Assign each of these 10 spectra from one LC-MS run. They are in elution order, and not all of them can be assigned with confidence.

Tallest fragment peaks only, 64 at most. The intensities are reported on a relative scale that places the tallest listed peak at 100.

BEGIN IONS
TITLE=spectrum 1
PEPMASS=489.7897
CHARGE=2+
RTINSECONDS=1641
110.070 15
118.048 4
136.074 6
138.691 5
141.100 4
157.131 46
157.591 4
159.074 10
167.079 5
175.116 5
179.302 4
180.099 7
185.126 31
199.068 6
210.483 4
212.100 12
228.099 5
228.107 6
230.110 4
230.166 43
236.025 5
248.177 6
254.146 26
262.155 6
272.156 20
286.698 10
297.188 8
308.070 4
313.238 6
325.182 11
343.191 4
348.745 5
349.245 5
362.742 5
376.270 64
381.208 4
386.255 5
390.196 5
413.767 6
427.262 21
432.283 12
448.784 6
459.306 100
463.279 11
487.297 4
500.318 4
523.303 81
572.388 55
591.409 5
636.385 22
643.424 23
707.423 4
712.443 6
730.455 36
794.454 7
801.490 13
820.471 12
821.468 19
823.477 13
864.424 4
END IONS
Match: IASAIM(+15.99)K(+229.16) - 99%
Calculated mass: 977.5782 Da; From protein: Fumarate hydratase, mitochondrial (Fh, P97807); Location: 113-119; Organism: Mus musculus; Neutral mass: 977.565 Da; Order taken from the database: I1-A2
Peak annotations: 459.306: y2-CH4SO, 523.303: y2, 376.270: y1, 572.388: y3-CH4SO, 157.131: a2, 230.166: whole tag, 730.455: y5-CH4SO, 185.126: b2, 254.146: b3-H2O, 643.424: y4-CH4SO, 636.385: y3, 272.156: b3, 801.490: y6-CH4SO, 212.100: int(ASA-H2O), 325.182: b4-H2O, 794.454: y5, 707.423: y4, 343.191: b4, 230.110: int(ASA)

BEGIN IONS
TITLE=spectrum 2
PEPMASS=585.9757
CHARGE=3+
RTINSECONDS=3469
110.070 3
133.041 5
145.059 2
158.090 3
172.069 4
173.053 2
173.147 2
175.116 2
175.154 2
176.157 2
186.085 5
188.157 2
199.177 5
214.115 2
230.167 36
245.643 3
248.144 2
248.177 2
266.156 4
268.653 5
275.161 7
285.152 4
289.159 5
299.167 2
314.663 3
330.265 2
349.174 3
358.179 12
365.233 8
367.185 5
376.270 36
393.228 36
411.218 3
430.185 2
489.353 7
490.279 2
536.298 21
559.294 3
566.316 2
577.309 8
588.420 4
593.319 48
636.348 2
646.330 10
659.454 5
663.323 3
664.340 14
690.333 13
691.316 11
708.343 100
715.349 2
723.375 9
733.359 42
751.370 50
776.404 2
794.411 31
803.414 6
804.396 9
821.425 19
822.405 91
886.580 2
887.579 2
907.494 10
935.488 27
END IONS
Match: (+229.16)-YPSSSALIN(+0.98)GC(+57.02)K(+229.16) - 90%
Calculated mass: 1754.9279 Da; From protein: 480-kDa ankyrinG (Ank3, W6PPR4); Location: 1724-1735; Organism: Mus musculus; Neutral mass: 1754.905 Da; Order taken from the database: none
Peak annotations: 708.343: y4, 822.405: b6, 751.370: b5, 593.319: y3, 733.359: b5-H2O, 376.270: y1, 393.228: b1, 230.167: whole tag, 794.411: a6, 935.488: b7, 536.298: y2, 821.425: y5, 664.340: b4, 690.333: y4-H2O, 691.316: y4-NH3, 907.494: a7, 646.330: b4-H2O, 804.396: b6-H2O, 723.375: a5, 365.233: a1, 577.309: b3, 133.041: imm. C(cam), 268.653: y2++, 559.294: b3-H2O, 411.218: y5++, 636.348: a4, 430.185: int(PSSSA), 145.059: int(N(+0.98)G-CO), 173.053: int(N(+0.98)G), 490.279: b2

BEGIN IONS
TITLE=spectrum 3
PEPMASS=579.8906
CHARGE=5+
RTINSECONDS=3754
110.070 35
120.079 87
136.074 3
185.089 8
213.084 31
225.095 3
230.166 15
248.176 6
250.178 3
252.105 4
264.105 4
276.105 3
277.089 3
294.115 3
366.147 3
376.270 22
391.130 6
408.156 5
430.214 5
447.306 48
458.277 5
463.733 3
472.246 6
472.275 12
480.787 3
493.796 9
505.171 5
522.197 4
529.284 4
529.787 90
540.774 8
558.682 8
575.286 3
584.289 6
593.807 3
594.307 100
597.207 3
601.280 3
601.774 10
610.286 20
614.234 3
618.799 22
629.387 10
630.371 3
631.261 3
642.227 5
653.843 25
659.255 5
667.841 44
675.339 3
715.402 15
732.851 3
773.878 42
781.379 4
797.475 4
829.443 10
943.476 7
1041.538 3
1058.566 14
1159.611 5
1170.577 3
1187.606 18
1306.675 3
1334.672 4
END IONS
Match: (+229.16)-LRFPAEDEFPDLS(-18.01)SHNNHMAK(+229.16) - 50%; else (+229.16)-LRFPAEDEFPDLSS(-18.01)HNNHMAK(+229.16) - 40%
The doubt is over which residue is modified.
From protein: Creatine kinase B-type (Ckb, Q04447); Location: 12-32; Organism: Mus musculus; Neutral mass: 2894.417 Da
Peak annotations for the first candidate: 594.307: b8++, 529.787: b7++, 120.079: imm. F, 447.306: y2, 667.841: b9++, 773.878: b11++, 110.070: imm. H, 213.084: int(PD), 618.799: y9++, 376.270: y1, 610.286: y9-NH3++, 1187.606: b8, 230.166: whole tag, 715.402: y4, 1058.566: b7, 472.275: b6++, 629.387: b3-NH3, 829.443: y5, 185.089: int(PD-CO), 540.774: y7++, 943.476: y6, 584.289: y8++, 472.246: y6++, 1159.611: a8, 408.156: int(S(-18.01)SHN), 1334.672: b9, 252.105: int(HN), 797.475: b5-NH3, 781.379: y12++, 225.095: int(SH), 1041.538: b7-NH3, 675.339: y10++, 575.286: y8-H2O++, 732.851: y11++, 294.115: int(S(-18.01)SH), 276.105: int(S(-18.01)SH-H2O), 1170.577: b8-NH3, 1306.675: a9, 463.733: y6-NH3++, 250.178: b2++, 366.147: int(HNN)

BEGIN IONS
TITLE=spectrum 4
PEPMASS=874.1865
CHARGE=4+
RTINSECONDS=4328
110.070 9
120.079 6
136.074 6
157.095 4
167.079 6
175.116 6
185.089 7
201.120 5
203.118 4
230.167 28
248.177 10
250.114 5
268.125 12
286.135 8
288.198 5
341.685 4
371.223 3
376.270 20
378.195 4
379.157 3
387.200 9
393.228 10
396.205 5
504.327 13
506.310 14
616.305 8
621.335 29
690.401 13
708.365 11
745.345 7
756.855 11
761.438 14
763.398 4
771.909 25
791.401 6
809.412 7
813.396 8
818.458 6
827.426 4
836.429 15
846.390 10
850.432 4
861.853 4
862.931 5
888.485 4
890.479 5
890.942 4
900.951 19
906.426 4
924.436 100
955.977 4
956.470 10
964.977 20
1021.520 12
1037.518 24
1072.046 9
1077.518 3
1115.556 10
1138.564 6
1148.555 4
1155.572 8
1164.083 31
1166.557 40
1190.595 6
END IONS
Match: (+229.16)-YIDSTDLEPSTLQEEPVRYHEAWQK(+229.16) with an M+1 precursor - 99%
Calculated mass: 3491.7615 Da; From protein: CTP synthase 1 (Ctps1, P70698); Location: 336-360; Organism: Mus musculus; Neutral mass: 3492.717 Da (M+1 peak); Order taken from the database: P16-R18, Y19-H20
Peak annotations: 924.436: b6, 1166.557: b8, 1164.083: y17++, 621.335: b3, 230.167: whole tag, 771.909: y10++, 1037.518: b7, 376.270: y1, 964.977: y13++, 900.951: y12++, 836.429: y11++, 761.438: y4, 506.310: b2, 504.327: y2, 690.401: y3, 268.125: int(PST-H2O), 1021.520: y14++, 708.365: b4, 393.228: b1, 956.470: y13-NH3++, 1115.556: y16++, 110.070: imm. H, 1072.046: y15++, 1155.572: y17-NH3++, 286.135: int(PST), 185.089: int(PS), 809.412: b5, 791.401: b5-H2O, 1138.564: a8, 136.074: imm. Y, 167.079: int(PS-H2O), 1190.595: y7, 890.479: y5, 1148.555: b8-H2O, 157.095: int(PS-CO), 763.398: y10-NH3++, 955.977: y13-H2O++, 827.426: y11-H2O++, 906.426: b6-H2O

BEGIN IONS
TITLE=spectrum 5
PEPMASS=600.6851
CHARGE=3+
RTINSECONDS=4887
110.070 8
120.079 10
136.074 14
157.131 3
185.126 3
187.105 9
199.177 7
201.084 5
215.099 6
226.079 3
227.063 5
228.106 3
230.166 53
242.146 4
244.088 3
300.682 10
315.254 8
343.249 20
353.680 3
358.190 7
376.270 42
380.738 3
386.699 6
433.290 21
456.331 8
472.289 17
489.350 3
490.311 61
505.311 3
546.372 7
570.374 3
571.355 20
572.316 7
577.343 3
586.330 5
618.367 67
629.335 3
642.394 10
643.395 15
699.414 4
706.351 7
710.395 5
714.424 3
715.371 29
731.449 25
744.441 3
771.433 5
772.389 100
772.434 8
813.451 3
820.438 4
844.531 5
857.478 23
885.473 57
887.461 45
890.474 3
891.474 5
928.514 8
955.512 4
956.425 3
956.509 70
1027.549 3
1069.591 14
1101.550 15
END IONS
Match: (+229.16)-IEQN(+0.98)GLALIQNK(+229.16) - 95%
Calculated mass: 1799.0558 Da; From protein: Nesprin-1 (Syne1, Q6ZWR6); Location: 7084-7095; Organism: Mus musculus; Neutral mass: 1799.033 Da; Order taken from the database: Q3-N4
Peak annotations: 772.389: b5, 956.509: b7, 618.367: y3, 490.311: y2, 885.473: b6, 230.166: whole tag, 376.270: y1, 715.371: b4, 731.449: y4, 857.478: a6, 343.249: b1, 472.289: b2, 1069.591: b8, 928.514: a7, 315.254: a1, 844.531: y5, 242.146: int(IQ), 157.131: int(LA-CO), 244.088: int(QN(+0.98)), 185.126: int(LA), 714.424: y4-NH3

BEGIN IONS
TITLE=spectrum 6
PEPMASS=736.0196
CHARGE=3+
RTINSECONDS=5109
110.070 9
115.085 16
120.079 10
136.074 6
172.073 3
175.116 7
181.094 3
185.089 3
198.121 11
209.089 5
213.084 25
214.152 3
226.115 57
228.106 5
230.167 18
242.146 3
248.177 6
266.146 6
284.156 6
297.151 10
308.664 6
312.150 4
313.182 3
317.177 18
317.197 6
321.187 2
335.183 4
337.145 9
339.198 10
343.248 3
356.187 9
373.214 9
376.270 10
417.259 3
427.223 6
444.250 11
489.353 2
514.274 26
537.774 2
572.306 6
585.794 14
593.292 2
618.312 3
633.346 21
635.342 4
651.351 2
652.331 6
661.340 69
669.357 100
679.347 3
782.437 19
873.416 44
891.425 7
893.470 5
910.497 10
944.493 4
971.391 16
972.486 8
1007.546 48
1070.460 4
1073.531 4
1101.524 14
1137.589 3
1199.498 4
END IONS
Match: (+229.16)-SQS(+79.97)FPDVEPQLPQAPTR - 95%
Calculated mass: 2205.0670 Da; From protein: Tensin-1 (Tns1, E9Q0S6); Location: 790-806; Organism: Mus musculus; Neutral mass: 2205.037 Da; Order taken from the database: Q2-D6, P15-T16
Peak annotations: 669.357: y6, 661.340: b4-H3PO4, 226.115: int(PQ), 1007.546: y9, 873.416: b6-H3PO4, 514.274: b3-H3PO4, 213.084: int(PD), 782.437: y7, 230.167: whole tag, 971.391: b6, 1101.524: b8-H3PO4, 198.121: int(PQ-CO), 444.250: y4, 120.079: imm. F, 297.151: int(PQA), 339.198: int(PQL), 910.497: y8, 373.214: y3, 356.187: y3-NH3, 972.486: b7-H3PO4, 175.116: y1, 652.331: y6-NH3, 427.223: y4-NH3, 572.306: y5, 317.197: b1, 893.470: y8-NH3, 1199.498: b8, 335.183: y6++, 312.150: int(PDV), 1070.460: b7, 635.342: int(PQLPQA), 417.259: a2, 214.152: int(QL-CO), 242.146: int(QL), 185.089: int(PD-CO), 651.351: y6-H2O

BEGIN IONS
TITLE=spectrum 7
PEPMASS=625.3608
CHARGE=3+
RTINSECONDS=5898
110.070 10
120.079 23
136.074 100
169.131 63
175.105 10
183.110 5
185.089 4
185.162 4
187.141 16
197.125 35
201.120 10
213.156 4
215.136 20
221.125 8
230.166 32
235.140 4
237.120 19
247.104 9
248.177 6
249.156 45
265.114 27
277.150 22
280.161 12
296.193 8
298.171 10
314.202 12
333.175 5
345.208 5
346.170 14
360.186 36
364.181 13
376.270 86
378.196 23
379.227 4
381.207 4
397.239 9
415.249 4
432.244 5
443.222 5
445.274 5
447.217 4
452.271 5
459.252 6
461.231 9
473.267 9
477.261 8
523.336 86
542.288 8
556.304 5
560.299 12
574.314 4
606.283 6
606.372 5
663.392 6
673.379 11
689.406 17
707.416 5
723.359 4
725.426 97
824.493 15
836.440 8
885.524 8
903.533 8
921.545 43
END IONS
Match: LYTLVTYVPVTTFK(+229.16) - 99%
Calculated mass: 1873.0804 Da; From protein: Large ribosomal subunit protein eL31 (Rpl31, P62900); Location: 102-115; Organism: Mus musculus; Neutral mass: 1873.061 Da; Order taken from the database: L1-Y2, L4-V8
Peak annotations: 136.074: imm. Y, 725.426: y4, 376.270: y1, 523.336: y2, 169.131: int(VP-CO), 249.156: a2, 921.545: y6, 360.186: b3-H2O, 197.125: int(VP), 230.166: whole tag, 265.114: int(YT), 120.079: imm. F, 378.196: b3, 277.150: b2, 215.136: int(TL), 237.120: int(YT-CO), 187.141: int(TL-CO), 824.493: y5, 346.170: int(VTY-H2O), 364.181: int(VTY), 314.202: int(TLV), 280.161: int(PVT-H2O), 673.379: b6-H2O, 201.120: int(VT), 298.171: int(PVT), 461.231: int(TYVP), 397.239: int(VPVT), 473.267: b4-H2O, 247.104: int(YT-H2O), 903.533: y6-H2O, 296.193: int(VPV), 836.440: b7-H2O, 477.261: int(YTLV), 459.252: int(YVPV), 183.110: int(VT-H2O), 452.271: y6-H2O++, 707.416: y4-H2O, 606.372: y3-H2O, 185.162: int(LV-CO), 213.156: int(LV), 415.249: int(TLVT)

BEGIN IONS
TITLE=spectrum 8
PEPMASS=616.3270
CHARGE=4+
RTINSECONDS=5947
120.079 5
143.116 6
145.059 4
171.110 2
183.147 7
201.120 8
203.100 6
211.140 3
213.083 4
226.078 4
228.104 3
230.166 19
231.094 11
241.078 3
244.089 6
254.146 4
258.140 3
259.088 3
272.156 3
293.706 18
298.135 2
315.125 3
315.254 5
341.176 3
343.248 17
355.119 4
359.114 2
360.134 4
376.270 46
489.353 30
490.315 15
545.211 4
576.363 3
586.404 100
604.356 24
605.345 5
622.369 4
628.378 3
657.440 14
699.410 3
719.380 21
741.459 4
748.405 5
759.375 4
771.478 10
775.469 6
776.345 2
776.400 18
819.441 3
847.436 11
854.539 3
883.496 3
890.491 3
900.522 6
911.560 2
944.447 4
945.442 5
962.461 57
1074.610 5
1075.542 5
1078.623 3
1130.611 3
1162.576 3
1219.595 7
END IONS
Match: (+229.16)-IFNN(+0.98)GADLSGITEENAPLK(+229.16) - 90%; else (+229.16)-IFN(+0.98)NGADLSGITEENAPLK(+229.16) - 5%
The doubt is over which residue is modified.
Calculated mass: 2461.3106 Da; Neutral mass: 2461.279 Da; Order taken from the database: T12-E13
Peak annotations for the first candidate: 586.404: y3, 962.461: b7, 376.270: y1, 489.353: y2, 604.356: b3, 719.380: b4, 230.166: whole tag, 293.706: y3++, 776.400: b5, 343.248: b1, 490.315: b2, 657.440: y4, 231.094: int(TE), 847.436: b6, 771.478: y5, 201.120: int(LS), 1219.595: b10, 183.147: int(PL-CO), 244.089: int(EN), 203.100: int(TE-CO), 143.116: int(GI-CO), 900.522: y6, 748.405: a5, 315.254: a1, 120.079: imm. F, 945.442: b7-NH3, 1075.542: b8, 759.375: b5-NH3, 944.447: b7-H2O, 213.083: int(TE-H2O), 360.134: int(TEE), 226.078: int(EN-H2O), 145.059: int(SG), 254.146: int(GIT-H2O), 241.078: int(EE-H2O), 576.363: a3, 315.125: int(ENA), 1130.611: y8, 258.140: int(LSG), 259.088: int(EE), 883.496: y6-NH3, 211.140: int(PL), 819.441: a6, 1162.576: b9, 272.156: int(GIT), 359.114: int(N(+0.98)GAD), 171.110: int(GI)

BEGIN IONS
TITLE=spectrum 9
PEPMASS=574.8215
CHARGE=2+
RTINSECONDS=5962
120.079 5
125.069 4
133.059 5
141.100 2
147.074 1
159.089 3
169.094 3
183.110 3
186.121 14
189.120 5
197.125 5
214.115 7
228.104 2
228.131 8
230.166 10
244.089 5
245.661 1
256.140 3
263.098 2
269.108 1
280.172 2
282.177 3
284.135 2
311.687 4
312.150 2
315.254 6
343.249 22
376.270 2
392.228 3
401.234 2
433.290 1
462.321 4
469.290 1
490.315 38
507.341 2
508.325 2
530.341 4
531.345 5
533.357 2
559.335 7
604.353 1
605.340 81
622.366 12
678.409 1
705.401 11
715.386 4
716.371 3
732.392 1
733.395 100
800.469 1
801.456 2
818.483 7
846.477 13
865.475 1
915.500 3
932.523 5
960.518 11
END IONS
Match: (+229.16)-LFN(+0.98)QINVA - 95%
Calculated mass: 1147.6440 Da; From protein: COP9 signalosome complex subunit 5 (Cops5, O35864); Location: 327-334; Organism: Mus musculus; Neutral mass: 1147.628 Da; Order taken from the database: V7-A8
Peak annotations: 733.395: b4, 605.340: b3, 490.315: b2, 343.249: b1, 186.121: int(NV-CO), 846.477: b5, 705.401: a4, 960.518: b6, 230.166: whole tag, 228.131: int(IN), 818.483: a5, 214.115: int(NV), 315.254: a1, 189.120: y2, 120.079: imm. F, 244.089: int(N(+0.98)Q), 932.523: a6, 715.386: b4-H2O, 462.321: a2, 716.371: b4-NH3, 263.098: int(FN(+0.98))

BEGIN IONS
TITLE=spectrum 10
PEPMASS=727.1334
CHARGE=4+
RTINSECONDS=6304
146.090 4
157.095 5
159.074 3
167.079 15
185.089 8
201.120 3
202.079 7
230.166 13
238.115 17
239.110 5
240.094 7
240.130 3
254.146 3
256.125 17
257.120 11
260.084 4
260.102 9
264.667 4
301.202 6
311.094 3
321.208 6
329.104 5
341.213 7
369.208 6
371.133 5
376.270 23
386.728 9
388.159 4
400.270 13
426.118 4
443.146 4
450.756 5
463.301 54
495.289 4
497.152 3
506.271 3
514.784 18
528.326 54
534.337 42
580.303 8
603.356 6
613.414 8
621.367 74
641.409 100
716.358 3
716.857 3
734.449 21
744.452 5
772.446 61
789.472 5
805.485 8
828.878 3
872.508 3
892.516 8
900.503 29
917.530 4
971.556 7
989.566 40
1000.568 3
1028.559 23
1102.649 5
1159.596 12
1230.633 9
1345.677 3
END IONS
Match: (+229.16)-AVQLMQQMANSN(+0.98)GSILPSALSASK(+229.16) - 80%; else (+229.16)-AVQLMQQMAN(+0.98)SNGSILPSALSASK(+229.16) - 10%
From protein: BAR/IMD domain-containing adapter protein 2 (Baiap2, Q8BKX1); Location: 240-263; Organism: Mus musculus; Neutral mass: 2904.504 Da
Peak annotations for the first candidate: 641.409: b4, 621.367: y4, 772.446: b5, 528.326: b3, 463.301: y2, 534.337: y3, 989.566: y8, 900.503: b6, 376.270: y1, 1028.559: b7, 734.449: y5, 238.115: int(PSA-H2O), 256.125: int(PSA), 167.079: int(PS-H2O), 400.270: b2, 230.166: whole tag, 1159.596: b8, 257.120: int(QQ), 1230.633: b9, 260.102: int(MQ), 805.485: y6, 892.516: y7, 613.414: a4, 185.089: int(PS), 971.556: y8-H2O, 202.079: int(NS), 341.213: int(VQL), 369.208: int(LPSA), 603.356: y4-H2O, 301.202: b1, 157.095: int(PS-CO), 744.452: a5, 1102.649: y9, 260.084: int(SN(+0.98)G), 388.159: int(MQQ), 495.289: y8++, 872.508: a6, 159.074: int(SA), 201.120: int(SI), 1000.568: a7

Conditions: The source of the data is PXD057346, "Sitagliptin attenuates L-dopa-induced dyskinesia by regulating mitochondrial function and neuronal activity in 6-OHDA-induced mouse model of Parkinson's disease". The material is from Mus musculus. Conditions of this sample: run type: fraction series; material: striatum; mixed conditions: vehicle + L-dopa and sitagliptin + L-dopa; fraction: fraction 01. The digesting enzyme was trypsin. How were the spectra acquired? On Orbitrap Exploris 240, using HCD.